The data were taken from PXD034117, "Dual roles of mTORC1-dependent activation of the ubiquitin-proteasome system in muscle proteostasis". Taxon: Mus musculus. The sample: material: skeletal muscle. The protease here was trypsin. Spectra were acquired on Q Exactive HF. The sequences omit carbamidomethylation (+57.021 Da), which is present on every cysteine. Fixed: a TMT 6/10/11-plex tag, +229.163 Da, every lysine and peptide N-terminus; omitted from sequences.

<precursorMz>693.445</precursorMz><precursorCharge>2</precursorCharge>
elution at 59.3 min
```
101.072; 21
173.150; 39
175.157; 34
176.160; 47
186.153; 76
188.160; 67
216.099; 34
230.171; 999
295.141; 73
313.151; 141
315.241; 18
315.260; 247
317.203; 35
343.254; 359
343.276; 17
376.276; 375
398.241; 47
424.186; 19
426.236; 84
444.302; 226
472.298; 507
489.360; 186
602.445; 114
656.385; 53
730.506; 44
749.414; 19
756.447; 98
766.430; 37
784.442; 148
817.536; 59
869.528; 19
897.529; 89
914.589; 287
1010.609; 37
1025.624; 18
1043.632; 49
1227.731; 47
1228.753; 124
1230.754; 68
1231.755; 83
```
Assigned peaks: [(376.28, "y1 +K"), (489.36, "y2 +L"), (602.45, "y3 +L"), (730.51, "y4 +Q"), (817.54, "y5 +S"), (914.59, "y6 +P"), (1043.63, "y7 +E"), (343.25, "b1 +L"), (472.30, "b2 +E"), (656.39, "b4 +PS"), (784.44, "b5 +Q"), (897.53, "b6 +L"), (1010.61, "b7 +L"), (1025.62, "y7-18"), (766.43, "b5-18"), (315.26, "a1"), (444.30, "a2"), (756.45, "a5"), (869.53, "a6"), (216.10, "int. SQ"), (295.14, "int. PSQ-18"), (313.15, "int. PSQ"), (426.24, "int. PSQL"), (101.07, "imm. Q"), (230.17, "whole tag")]
Candidates, best first: {"LEPSQLLK": "almost certain"}
Modifications: only the fixed ones
Explained intensity: 85%
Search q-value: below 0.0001
Protein match: Titin (Ttn, A2ASS6)
Location: 5193-5200
Observed mass: 1384.875 Da